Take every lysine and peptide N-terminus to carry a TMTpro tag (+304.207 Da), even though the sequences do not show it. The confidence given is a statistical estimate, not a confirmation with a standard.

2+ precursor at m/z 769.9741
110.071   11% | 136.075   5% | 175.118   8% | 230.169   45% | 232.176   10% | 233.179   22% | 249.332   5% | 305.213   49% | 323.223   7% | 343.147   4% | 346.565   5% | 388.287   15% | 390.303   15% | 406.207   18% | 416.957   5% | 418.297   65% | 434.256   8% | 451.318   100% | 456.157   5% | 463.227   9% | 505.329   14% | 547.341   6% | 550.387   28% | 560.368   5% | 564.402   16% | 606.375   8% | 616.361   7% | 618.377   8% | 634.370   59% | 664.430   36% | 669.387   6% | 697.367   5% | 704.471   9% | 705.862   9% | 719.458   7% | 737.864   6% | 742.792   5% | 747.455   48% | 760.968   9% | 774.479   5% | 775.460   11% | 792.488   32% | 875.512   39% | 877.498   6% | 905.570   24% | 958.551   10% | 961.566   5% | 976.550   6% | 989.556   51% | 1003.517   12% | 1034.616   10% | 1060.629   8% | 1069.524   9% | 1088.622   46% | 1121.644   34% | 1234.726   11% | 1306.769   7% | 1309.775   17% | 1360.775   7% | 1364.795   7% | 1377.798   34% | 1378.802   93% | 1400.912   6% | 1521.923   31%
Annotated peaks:
| m/z | ion |
|---|---|
| 305.213 | intact tag |
| 390.303 | a1 |
| 418.297 | b1 |
| 451.318 | y1 |
| 505.329 | b2 |
| 550.387 | y2 |
| 606.375 | a3 |
| 616.361 | b3-H2O |
| 634.370 | b3 |
| 664.430 | y3 |
| 719.458 | a4 |
| 747.455 | b4 |
| 760.968 | prec-H2O++ |
| 774.479 | y4-H2O |
| 775.460 | y4-NH3 |
| 792.488 | y4 |
| 875.512 | b5 |
| 905.570 | y5 |
| 961.566 | a6 |
| 989.556 | b6 |
| 1034.616 | y6 |
| 1060.629 | a7 |
| 1088.622 | b7 |
| 1121.644 | y7 |
ID: LSEIQNVK
Estimated probability: 0.99
PTMs: only the fixed ones
Molecular formula: C56[13C]14H121N13[15N]4O20
Monoisotopic mass: 1537.9325 Da
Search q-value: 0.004
Protein match: Small muscular protein (Smpx, Q9DC77)
Precursor neutral mass: 1537.934 Da
Peptide ends: one end was not made by the enzyme

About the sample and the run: Source organism: Mus musculus. Experimental condition: strain: C57BL/6J; genotype: wild type; mixed in run: ages 6, 15, 24 and 30 months. The digest was prepared with trypsin. What were the spectra measured on? Orbitrap Fusion Lumos.